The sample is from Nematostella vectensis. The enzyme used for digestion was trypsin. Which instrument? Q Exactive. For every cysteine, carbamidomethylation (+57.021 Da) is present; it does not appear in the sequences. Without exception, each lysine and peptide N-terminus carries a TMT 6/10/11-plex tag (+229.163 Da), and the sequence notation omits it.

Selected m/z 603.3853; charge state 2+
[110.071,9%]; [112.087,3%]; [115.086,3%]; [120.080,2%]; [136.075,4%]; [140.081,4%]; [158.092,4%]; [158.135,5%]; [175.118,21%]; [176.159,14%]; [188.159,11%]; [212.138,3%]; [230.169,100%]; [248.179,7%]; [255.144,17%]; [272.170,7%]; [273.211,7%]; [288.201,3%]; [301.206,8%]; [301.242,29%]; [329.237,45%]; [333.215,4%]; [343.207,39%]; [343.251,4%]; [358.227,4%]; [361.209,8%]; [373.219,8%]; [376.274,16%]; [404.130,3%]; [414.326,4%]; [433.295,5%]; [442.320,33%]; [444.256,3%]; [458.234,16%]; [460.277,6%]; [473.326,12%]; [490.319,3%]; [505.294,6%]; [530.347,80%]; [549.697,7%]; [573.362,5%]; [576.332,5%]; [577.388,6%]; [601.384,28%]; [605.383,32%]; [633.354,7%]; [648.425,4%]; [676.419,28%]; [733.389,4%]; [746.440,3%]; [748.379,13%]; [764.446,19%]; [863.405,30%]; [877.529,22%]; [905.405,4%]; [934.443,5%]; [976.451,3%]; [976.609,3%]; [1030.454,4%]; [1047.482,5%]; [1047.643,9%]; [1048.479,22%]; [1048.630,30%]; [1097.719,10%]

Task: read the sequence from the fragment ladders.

The precursor appears at m/z 603.3853 with charge 2+; its neutral mass is 1204.756 Da.

The y series goes from the C-terminus, and its starting value is water plus a proton (19.018):
y1 376.274: +357.256 = K(+229.16)
y2 433.295: +57.021 = G
y3 530.347: +97.052 = P
y4 601.384: +71.037 = A
y5 764.446: +163.062 = Y
y6 877.529: +113.083 = L/I
Last y -> MH+ (whole peptide): 328.23 = V with the terminal +229.16

b series, read from the N-terminus, starting from a proton (1.007):
b1 329.237: +328.230 = V with the terminal +229.16
b2 442.320: +113.083 = L/I
b3 605.383: +163.063 = Y
b4 676.419: +71.036 = A
How far from the last b ion to MH+ minus water? 511.33 = a stretch of undetermined residues

Matched peptide: VLYAPGK. Calculated mass: 1204.759 Da. The ladders do not distinguish L from I.

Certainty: almost certain, 99%
Peak identities:
- cleaved tag, 230.169
- y3, 530.347
- b1, 329.237
- b2, 442.320
- b3, 605.383
- a1, 301.242
- b4, 676.419
- y4, 601.384
- y6, 877.529
- y5, 764.446
- y1, 376.274
- a3, 577.388
- y2, 433.295
- a2, 414.326
- a4, 648.425
- imm(Y), 136.075